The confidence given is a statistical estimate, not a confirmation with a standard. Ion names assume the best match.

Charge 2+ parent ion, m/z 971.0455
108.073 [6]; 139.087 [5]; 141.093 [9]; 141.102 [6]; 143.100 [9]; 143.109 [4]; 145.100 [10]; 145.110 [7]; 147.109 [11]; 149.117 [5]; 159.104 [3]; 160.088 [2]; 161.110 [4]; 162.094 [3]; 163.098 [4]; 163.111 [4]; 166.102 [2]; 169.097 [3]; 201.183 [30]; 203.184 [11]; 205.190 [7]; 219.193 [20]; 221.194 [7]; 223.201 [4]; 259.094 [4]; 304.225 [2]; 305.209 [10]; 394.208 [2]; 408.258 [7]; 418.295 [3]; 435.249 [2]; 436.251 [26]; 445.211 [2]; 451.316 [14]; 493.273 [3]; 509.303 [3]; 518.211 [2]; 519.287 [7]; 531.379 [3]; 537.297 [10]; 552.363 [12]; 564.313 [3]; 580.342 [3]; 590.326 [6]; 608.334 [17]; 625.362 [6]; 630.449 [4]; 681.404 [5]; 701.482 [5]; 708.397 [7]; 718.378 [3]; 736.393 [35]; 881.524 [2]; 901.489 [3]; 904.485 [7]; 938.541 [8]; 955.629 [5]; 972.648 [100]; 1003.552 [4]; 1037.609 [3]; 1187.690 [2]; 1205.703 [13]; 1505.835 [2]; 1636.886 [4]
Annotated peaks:
ion	m/z
cleaved tag	305.209
a1	408.258
b1	436.251
y1	451.316
a2	509.303
b2-H2O	519.287
b2	537.297
y2	552.363
a3	580.342
b3-H2O	590.326
b3	608.334
y3	681.404
a4	708.397
b4-H2O	718.378
b4	736.393
y5	881.524
b6	904.485
y6	938.541
b7	1003.552
y7	1037.609
y9-H2O	1187.690
y9	1205.703
y12	1505.835
Leading candidate: (itraq8)-MTAQPAVGSIETK(itraq8)
P(correct): 99%
Mods: an iTRAQ 8-plex tag on the N-terminus and an iTRAQ 8-plex tag on K13
Elemental formula: C70[13C]14H145N21[15N]2O26S
Monoisotopic mass: 1940.0862 Da
Matched intensity: 38%
Backbone bonds with an ion: 10 of 12
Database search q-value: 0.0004
From protein: Carboxysome shell protein CcmK (ccmK3, B0JGU5)
Species: Microcystis aeruginosa
Neutral mass: 1940.076 Da
Residues the ladder does not order: P5-A6, S9-I10

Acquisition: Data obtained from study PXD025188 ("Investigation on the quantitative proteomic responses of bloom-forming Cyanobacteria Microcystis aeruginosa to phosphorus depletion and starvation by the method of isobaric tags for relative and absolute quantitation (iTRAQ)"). Sample origin: Microcystis aeruginosa. Sample details: strain: FACHB-905; material: cells; medium: BG-11 with varied phosphorus; time: 7 days; mixed conditions: phosphorus 5.4 mg/L (2 replicates), 0.054 mg/L (3 replicates), 0 mg/L (3 replicates); fraction: SCX fraction 5. Protein digestion was performed with trypsin. Tandem mass spectra were obtained on Q Exactive HF by means of HCD fragmentation.